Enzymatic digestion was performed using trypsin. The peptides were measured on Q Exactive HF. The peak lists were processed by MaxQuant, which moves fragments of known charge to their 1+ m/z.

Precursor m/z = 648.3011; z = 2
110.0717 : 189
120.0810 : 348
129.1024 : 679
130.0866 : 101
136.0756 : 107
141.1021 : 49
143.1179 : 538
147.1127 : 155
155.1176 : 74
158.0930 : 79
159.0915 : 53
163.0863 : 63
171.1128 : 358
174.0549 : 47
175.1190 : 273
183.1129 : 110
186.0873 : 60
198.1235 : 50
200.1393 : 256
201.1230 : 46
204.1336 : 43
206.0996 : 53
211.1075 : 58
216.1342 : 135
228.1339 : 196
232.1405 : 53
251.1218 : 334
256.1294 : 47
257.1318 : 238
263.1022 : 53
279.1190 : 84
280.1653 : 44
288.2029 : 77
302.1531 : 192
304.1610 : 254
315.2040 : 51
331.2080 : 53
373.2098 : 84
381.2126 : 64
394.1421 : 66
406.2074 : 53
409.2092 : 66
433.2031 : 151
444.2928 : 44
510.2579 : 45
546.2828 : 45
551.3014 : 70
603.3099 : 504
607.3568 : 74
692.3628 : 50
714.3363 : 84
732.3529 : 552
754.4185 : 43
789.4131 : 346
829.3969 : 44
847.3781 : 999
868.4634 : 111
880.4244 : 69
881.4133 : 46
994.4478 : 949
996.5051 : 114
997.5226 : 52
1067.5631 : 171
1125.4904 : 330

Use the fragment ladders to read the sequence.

Given a precursor m/z of 648.3011 and a charge of 2+, the neutral mass equals 1294.588 Da.

y ladder, starting at 19.018 for water plus a proton, read from the C-terminus:
y1 175.1190: +156.1012 = R
y2 304.1610: +129.0420 = E
y3 433.2031: +129.0421 = E
y4 546.2828: +113.0797 = L/I
y5 603.3099: +57.0271 = G
y6 732.3529: +129.0430 = E
y7 847.3781: +115.0252 = D
y8 994.4478: +147.0697 = F
y9 1125.4904: +131.0426 = M
The last y ion falls 170.10 short of MH+, which corresponds to possibly A + V, or G + L/I

b ions: N-terminus first, starting mass one proton (1.007):
b2 171.1128: +170.1055 = possibly A + V, or G + L/I
b3 302.1531: +131.0403 = M

Reading, N- to C-terminus: [170.1055 Da]MFDEGLEER (unresolved stretches are given as masses). L is written for L/I.

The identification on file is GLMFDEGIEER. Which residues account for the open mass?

GL accounts for the 170.1055 gap (calc. 170.106).
The peptide's calculated mass is 1294.586 Da.

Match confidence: 99%
Interpreted peaks:
mz,ion
120.0810,imm(F)
143.1179,a2
158.0930,y1-17
171.1128,b2
175.1190,y1
263.1022,int(FD)
302.1531,b3
304.1610,y2
394.1421,int(MFD)
433.2031,y3
546.2828,y4
603.3099,y5
714.3363,y6-18
732.3529,y6
847.3781,y7
994.4478,y8
1125.4904,y9